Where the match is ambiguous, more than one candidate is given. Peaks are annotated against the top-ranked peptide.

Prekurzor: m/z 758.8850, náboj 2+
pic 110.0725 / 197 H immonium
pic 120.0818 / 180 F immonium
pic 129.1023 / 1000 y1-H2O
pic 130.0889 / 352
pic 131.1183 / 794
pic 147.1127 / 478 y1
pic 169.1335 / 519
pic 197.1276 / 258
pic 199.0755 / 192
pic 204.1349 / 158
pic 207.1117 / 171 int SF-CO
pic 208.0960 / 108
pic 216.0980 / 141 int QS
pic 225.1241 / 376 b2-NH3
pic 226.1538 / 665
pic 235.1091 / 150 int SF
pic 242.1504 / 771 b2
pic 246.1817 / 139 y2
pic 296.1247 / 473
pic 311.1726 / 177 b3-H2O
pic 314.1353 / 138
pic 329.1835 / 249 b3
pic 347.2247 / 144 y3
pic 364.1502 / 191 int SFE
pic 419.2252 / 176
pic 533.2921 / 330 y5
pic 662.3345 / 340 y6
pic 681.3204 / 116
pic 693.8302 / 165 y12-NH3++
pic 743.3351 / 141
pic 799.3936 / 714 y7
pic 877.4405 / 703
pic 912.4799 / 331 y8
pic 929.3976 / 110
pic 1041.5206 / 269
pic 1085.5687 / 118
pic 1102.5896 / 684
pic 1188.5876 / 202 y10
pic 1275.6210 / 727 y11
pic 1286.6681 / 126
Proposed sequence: IQSFEIHEGETVK [0.99]
Modifications: none | Chemical formula: C67H105N17O23 | Calculated mass: 1515.7569 Da | Precursor mass error: -1.0 ppm | Share of listed intensity explained: 54% | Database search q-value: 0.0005 | Protein: Sn-1 protein (LOC102602597, M1CYW5) | Location: 39-51 | Measured neutral mass: 1515.755 Da

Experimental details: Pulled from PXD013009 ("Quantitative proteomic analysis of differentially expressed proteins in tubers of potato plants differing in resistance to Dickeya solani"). Taxonomy: Solanum tuberosum. Protease for the digest: trypsin. The mass spectrometer used for acquisition was Q Exactive.